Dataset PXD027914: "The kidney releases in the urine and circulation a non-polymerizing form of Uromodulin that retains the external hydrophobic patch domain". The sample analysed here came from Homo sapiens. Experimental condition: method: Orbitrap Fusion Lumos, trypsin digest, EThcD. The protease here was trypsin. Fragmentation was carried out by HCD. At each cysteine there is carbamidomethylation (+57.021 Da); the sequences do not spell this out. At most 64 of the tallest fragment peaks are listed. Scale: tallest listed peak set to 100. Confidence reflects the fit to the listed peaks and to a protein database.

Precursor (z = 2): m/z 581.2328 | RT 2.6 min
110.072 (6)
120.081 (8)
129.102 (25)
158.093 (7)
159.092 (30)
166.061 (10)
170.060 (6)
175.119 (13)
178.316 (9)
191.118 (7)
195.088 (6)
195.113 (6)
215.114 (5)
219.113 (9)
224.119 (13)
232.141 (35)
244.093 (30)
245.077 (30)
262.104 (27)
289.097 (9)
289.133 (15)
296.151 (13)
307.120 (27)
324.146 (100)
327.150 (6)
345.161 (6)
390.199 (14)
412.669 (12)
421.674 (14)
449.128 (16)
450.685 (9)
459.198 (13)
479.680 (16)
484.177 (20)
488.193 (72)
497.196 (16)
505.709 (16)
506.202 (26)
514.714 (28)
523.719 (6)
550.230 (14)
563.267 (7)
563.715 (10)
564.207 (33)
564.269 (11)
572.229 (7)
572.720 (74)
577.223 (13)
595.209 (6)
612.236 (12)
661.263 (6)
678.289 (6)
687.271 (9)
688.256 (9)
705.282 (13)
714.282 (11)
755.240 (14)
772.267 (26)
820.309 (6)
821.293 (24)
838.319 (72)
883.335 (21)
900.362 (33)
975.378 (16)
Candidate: WHCQCKQD
Confidence: 99%
Calculated mass: 1160.4491 Da | Mass error: +1.6 ppm | Bond coverage: 7 of 7 | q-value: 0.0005 | Protein's organism: Homo sapiens | Measured neutral mass: 1160.451 Da | Termini: one end was not made by the enzyme | Stretches of unproven order: none
Fragment annotation: 324.146 b2, 572.720 precursor-NH3 2+, 838.319 y6, 488.193 y7 2+, 900.362 b6, 245.077 y2-NH3, 159.092 W immonium, 244.093 y2-H2O, 514.714 b7 2+, 262.104 y2, 506.202 b7-NH3 2+, 772.267 b5, 821.293 y6-NH3, 883.335 b6-NH3, 484.177 b3, 479.680 y7-NH3 2+, 505.709 b7-H2O 2+, 449.128 int. CQC, 975.378 y7, 289.133 int. CK, 550.230 y4, 755.240 b5-NH3, 390.199 y3, 577.223 int. CQCK, 296.151 a2, 612.236 b4, 450.685 b6 2+, 289.097 int. CQ, 572.229 precursor-H2O 2+, 661.263 y5-NH3, 595.209 b4-NH3, 110.072 H immonium, 678.289 y5, 820.309 y6-H2O